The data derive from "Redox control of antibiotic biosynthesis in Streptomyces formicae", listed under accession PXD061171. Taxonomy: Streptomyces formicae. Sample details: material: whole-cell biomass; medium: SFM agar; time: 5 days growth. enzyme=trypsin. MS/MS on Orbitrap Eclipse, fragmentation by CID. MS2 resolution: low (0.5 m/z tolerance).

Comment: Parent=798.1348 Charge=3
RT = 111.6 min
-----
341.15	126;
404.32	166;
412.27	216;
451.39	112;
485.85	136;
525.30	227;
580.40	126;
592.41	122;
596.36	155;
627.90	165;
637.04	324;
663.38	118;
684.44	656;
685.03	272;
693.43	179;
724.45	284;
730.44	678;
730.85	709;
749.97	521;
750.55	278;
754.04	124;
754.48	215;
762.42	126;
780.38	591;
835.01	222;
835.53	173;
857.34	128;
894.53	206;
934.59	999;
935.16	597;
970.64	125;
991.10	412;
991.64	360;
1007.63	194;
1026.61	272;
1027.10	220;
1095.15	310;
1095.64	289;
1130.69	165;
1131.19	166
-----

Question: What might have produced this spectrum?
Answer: [+304.2071]-VPGLTVVTNSLLVAQALAHAN
Certainty: very strong

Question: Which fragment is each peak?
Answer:
934.59 → b16++
684.44 → b11-H2O++
749.97 → b12++
991.10 → b17++
637.04 → b10++
1095.15 → b19++
724.45 → y7
1026.61 → b18++
525.30 → y5
835.01 → b14++
412.27 → y4
754.48 → b5-H2O
894.53 → y9
1007.63 → y10
693.43 → b11++
404.32 → b1
1130.69 → b20++
627.90 → b10-H2O++
596.36 → y6
341.15 → y3
970.64 → b7